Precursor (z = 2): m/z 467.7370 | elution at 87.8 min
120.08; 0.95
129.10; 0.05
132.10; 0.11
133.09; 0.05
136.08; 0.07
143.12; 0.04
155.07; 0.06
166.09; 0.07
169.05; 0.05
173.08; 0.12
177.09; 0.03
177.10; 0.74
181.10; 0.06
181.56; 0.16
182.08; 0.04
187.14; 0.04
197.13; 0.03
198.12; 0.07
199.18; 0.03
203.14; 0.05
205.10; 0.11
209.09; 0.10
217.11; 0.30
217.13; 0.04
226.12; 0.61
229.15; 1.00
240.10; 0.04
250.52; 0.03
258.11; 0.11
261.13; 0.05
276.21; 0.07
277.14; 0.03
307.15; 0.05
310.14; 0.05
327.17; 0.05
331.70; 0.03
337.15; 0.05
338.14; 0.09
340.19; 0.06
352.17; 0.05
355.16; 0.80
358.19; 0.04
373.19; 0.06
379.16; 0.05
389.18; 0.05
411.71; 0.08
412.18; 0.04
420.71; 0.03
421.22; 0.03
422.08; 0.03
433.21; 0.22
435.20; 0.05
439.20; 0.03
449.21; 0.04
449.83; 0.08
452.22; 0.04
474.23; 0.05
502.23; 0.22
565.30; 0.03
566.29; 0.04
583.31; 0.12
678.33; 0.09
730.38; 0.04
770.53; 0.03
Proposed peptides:
1. GFFPQEPL	99%
Modifications: none
Error: -0.2 ppm
Matched intensity: 66%
Bonds covered: 6 of 7
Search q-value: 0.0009
Observed mass: 933.459 Da
Termini: one end was not made by the enzyme
Interpreted peaks: 120.08: imm F | 132.10: y1 | 177.10: a2 | 198.12: int PQ-CO | 205.10: b2 | 226.12: int PQ | 229.15: y2 | 240.10: int QE-H2O | 258.11: int QE | 337.15: int PQE-H2O | 340.19: y3-H2O | 352.17: b3 | 355.16: int PQE | 358.19: y3 | 421.22: a4 | 449.21: b4 | 452.22: int PQEP | 502.23: int FPQE | 565.30: y5-H2O | 566.29: y5-NH3 | 583.31: y5 | 730.38: y6

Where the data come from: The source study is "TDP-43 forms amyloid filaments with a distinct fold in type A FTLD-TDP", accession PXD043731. Source species: Homo sapiens. The digesting enzyme was chymotrypsin. Fragmentation was carried out by HCD, with Orbitrap Eclipse as the instrument.